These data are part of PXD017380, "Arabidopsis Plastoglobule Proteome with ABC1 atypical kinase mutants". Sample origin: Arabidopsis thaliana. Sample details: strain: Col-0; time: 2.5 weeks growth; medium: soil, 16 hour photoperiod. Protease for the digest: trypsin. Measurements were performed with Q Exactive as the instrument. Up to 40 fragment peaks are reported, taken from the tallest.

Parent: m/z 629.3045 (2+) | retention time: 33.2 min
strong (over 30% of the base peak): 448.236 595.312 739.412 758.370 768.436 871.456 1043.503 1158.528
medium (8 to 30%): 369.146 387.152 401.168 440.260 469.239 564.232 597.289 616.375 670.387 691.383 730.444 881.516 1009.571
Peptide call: VDGDIYFSVDK [confident]
Modifications: none
Explained intensity: 56%
Observed mass: 1256.594 Da
Marked peaks:
387.152 b(4)+
401.168 int. DGDI
448.236 y(4)+
595.312 y(5)+
758.370 y(6)+
871.456 y(7)+
1043.503 y(9)+
1158.528 y(10)+